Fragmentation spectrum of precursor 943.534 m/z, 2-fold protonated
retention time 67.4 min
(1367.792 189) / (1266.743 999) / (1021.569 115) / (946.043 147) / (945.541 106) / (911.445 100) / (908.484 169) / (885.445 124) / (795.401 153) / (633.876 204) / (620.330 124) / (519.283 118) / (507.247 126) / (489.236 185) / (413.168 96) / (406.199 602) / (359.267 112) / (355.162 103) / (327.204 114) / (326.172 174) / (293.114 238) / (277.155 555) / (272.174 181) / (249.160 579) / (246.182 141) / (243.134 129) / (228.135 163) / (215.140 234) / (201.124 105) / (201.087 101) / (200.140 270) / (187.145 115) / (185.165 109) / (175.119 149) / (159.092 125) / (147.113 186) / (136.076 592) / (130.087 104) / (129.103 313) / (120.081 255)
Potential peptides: {"LYELTPEQQAQLLIVK": 0.90}
Modifications: none
Calculated monoisotopic mass: 1885.0561 Da
Intensity explained: 66%
Bond coverage: 7 of 15
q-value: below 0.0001
Observed mass: 1885.053 Da
Fragment ions: 147.113 y1 +K, 246.182 y2 +V, 359.267 y3 +I, 1266.743 y11, 633.876 y11²⁺, 1367.792 y12 +T, 277.155 b2 +LY, 406.199 b3 +E, 519.283 b4 +L, 620.330 b5 +T, 129.103 y1-H2O, 130.087 y1-NH3, 249.160 a2, 187.145 internal-LT-CO, 215.140 internal-LT, 243.134 internal-EL, 293.114 internal-YE, 355.162 internal-PEQ, 507.247 internal-YELT, 136.076 imm Y

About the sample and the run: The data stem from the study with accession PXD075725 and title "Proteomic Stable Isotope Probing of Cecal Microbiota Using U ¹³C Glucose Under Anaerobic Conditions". Proteolysis: trypsin. Acquired on Orbitrap Fusion Lumos with HCD.